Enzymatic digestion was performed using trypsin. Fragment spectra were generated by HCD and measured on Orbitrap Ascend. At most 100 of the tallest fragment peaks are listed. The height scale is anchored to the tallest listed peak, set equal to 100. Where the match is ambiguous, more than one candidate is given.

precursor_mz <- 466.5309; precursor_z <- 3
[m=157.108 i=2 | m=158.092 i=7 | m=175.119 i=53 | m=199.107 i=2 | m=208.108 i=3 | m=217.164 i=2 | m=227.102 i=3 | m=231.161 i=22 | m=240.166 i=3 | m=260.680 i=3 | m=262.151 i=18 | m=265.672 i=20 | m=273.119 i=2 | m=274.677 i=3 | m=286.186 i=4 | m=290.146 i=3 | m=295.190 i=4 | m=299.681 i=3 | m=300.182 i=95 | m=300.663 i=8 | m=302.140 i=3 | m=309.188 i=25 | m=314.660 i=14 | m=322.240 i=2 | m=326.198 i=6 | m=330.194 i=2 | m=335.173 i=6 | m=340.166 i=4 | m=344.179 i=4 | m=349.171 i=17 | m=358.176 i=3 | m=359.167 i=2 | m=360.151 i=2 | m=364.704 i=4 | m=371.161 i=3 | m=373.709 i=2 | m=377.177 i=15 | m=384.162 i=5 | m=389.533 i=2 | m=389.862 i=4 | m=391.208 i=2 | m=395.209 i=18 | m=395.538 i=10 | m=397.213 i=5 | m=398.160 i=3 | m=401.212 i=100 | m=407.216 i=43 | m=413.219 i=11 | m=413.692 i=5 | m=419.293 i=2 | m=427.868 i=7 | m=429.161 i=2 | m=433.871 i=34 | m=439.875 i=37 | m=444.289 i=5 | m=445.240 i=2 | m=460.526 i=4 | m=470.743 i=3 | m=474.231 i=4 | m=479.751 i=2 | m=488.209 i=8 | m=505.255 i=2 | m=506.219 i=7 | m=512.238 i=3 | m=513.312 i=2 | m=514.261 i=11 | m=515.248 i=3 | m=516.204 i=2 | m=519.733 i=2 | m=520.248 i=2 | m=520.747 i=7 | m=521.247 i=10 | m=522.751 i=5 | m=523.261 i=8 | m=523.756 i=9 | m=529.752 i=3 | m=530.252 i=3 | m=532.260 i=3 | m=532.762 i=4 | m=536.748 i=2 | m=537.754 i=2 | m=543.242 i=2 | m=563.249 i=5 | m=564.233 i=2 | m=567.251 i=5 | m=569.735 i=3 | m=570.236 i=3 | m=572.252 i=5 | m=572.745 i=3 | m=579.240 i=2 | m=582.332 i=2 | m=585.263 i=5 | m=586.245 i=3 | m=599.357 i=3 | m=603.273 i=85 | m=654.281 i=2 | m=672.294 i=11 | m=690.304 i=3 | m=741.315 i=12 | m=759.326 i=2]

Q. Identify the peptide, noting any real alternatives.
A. (tmtpro)-RS(ph)S(ph)PESDR
Certainty: 0.99

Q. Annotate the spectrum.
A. {"y5": 603.273, "y1": 175.119, "precursor-H3PO4^3+": 433.871, "b1^2+": 231.161, "b2-H3PO4^2+": 265.672, "b3-H3PO4^2+": 349.171, "y3": 377.177, "b2^2+": 314.660, "y6-H3PO4": 672.294, "y4-H2O": 488.209, "y4": 506.219, "y1-NH3": 158.092, "y5-H2O": 585.263, "b7-H3PO4^2+": 563.249, "precursor-H2O^3+": 460.526, "b3^2+": 398.160, "y5-NH3": 586.245, "y5^2+": 302.140, "y2": 290.146, "y1-H2O": 157.108, "int PESD": 429.161, "y3-NH3": 360.151, "y2-NH3": 273.119, "y3-H2O": 359.167}

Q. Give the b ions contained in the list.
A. b1, b2 and b3.